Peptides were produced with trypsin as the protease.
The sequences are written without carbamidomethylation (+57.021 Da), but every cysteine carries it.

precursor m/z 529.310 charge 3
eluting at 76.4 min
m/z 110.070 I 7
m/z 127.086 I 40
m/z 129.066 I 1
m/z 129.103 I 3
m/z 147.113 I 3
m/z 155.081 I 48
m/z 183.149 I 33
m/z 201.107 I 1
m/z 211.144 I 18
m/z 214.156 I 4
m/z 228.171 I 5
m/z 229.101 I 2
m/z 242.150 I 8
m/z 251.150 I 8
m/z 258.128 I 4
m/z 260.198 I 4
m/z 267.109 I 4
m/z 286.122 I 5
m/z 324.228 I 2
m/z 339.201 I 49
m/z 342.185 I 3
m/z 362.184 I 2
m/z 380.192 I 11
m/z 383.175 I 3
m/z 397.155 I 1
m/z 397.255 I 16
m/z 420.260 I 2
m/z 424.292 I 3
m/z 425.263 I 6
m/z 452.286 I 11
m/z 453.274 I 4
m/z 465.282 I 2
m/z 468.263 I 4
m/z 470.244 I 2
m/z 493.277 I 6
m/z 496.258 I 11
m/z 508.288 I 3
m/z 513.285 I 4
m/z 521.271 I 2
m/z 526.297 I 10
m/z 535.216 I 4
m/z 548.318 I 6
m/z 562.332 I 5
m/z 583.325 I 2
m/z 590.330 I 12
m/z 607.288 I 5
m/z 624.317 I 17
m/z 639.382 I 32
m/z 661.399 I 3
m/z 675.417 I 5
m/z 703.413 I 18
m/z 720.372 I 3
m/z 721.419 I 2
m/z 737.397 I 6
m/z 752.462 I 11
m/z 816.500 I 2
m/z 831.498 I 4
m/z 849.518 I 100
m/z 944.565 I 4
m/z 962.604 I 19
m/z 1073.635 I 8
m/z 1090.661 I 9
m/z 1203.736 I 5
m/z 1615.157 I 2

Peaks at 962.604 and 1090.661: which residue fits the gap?
The step is 128.057; glutamine (Q) has residue mass 128.059 and matches it.

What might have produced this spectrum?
{"GPMPLQLPILEHLK": "confident, 99%"}

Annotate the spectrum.
mz,ion
110.070,imm(H)
127.086,a2+
129.103,y1-H2O+
147.113,y1+
155.081,b2+
183.149,int. PL-CO
201.107,int. PM-CO
211.144,int. PL
214.156,int. LQ-CO
229.101,int. PM
242.150,int. LQ
251.150,int. HL
258.128,a3+
260.198,y2+
267.109,int. EH
286.122,b3+
324.228,int. LPI
339.201,int. PLQ
342.185,int. MPL
362.184,int. LEH-H2O
380.192,int. LEH
383.175,b4+
397.255,y3+
425.263,y7++
452.286,int. PLQL
453.274,int. PILE
468.263,a5+
470.244,int. MPLQ
493.277,int. ILEH
496.258,b5+
508.288,y4-H2O+
526.297,y4+
590.330,int. PILEH
607.288,b6-NH3+
624.317,b6+
639.382,y5+
703.413,int. PILEHL
720.372,b7-NH3+
737.397,b7+
752.462,y6+
849.518,y7+
962.604,y8+
1073.635,y9-NH3+
1090.661,y9+
1203.736,y10+

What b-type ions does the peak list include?
b2, b3, b4, b5, b6 and b7.

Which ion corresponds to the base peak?
The peak at m/z 849.518 is y7+: the last 7 residues (PILEHLK), charge 1+.